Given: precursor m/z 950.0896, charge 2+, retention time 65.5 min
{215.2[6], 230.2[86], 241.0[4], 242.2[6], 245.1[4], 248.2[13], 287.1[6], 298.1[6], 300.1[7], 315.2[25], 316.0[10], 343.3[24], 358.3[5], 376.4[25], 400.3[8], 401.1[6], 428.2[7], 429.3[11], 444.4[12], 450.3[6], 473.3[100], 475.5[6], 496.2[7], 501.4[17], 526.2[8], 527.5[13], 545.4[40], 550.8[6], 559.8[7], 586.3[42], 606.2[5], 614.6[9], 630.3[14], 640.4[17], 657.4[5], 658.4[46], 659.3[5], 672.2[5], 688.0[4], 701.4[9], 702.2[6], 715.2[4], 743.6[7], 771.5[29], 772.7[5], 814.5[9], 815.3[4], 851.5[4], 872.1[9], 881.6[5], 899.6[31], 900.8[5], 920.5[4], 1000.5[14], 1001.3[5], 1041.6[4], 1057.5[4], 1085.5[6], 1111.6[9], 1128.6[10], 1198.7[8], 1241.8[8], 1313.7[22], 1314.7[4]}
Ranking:
* [TMT6plex]-ITTLLQWLDLPK[TMT6plex] - 0.99
Calculated monoisotopic mass: 1898.1647 Da
Backbone bonds with an ion: 11 of 11
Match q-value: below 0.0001
Precursor neutral mass: 1898.165 Da
Interpreted peaks:
ion	m/z
a1	315.2
b1	343.3
y1-H2O	358.3
y1	376.4
b2	444.4
y2	473.3
b3-H2O	527.5
b3	545.4
y3	586.3
a4	630.3
b4-H2O	640.4
b4	658.4
b4 M+1	659.3
y4	701.4
a5	743.6
b5	771.5
b5 M+1	772.7
y5	814.5
b6-H2O	881.6
b6	899.6
b6 M+1	900.8
y6	1000.5
y6 M+1	1001.3
a7	1057.5
b7	1085.5
y7-NH3	1111.6
y7	1128.6
b8	1198.7
y8	1241.8
b9	1313.7
b9 M+1	1314.7

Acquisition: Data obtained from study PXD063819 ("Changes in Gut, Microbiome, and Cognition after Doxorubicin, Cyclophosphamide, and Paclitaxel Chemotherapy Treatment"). Origin (species): Mus musculus. The sample was digested using trypsin. What were the spectra measured on? Orbitrap Eclipse. Fragment m/z values are accurate only to about 0.5.